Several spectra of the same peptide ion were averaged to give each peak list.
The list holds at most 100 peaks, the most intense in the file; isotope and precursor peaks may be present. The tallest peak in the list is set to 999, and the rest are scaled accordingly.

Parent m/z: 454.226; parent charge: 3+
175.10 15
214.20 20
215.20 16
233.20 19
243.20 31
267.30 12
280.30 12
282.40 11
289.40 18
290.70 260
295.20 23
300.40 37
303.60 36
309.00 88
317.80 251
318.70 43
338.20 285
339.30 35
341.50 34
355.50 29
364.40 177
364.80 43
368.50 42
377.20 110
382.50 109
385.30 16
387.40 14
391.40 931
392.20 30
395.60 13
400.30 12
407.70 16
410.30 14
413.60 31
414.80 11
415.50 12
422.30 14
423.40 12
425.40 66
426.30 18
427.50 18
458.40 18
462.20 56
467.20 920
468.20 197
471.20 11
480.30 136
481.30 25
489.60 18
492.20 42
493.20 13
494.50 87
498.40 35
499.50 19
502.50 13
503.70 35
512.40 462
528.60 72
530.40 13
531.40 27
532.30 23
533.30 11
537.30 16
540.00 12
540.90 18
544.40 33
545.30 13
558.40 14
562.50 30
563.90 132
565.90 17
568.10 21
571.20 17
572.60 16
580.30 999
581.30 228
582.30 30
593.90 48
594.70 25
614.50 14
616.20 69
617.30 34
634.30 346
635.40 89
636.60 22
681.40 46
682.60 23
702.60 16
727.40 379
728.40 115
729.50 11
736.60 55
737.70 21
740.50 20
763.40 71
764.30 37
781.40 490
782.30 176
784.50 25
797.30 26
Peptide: EHVNPGFLEYR 99%
Theoretical neutral mass: 1359.6571 Da; Share of listed intensity explained: 75%; Source protein: Putrescine aminotransferase (patA, P42588); Organism: Escherichia coli; Residues the ladder does not order: E1-V3
Peak identities: 290.70 -> y4++; 317.80 -> b6++; 338.20 -> y2; 364.40 -> y5++; 391.40 -> b7++; 462.20 -> b4-H2O; 467.20 -> y3; 468.20 -> y3 isotope; 480.30 -> b4; 481.30 -> b4 isotope; 498.40 -> y8++; 512.40 -> b9++; 580.30 -> y4; 581.30 -> y4 isotope; 593.90 -> b10++; 634.30 -> b6; 635.40 -> b6 isotope; 727.40 -> y5; 728.40 -> y5 isotope; 763.40 -> b7-H2O; 764.30 -> b7-H2O isotope; 781.40 -> b7; 782.30 -> b7 isotope; 784.50 -> y6

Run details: The sample originates from Escherichia coli. The method of fragmentation was CID. Fragments were measured at unit resolution, so match them within 0.5 m/z.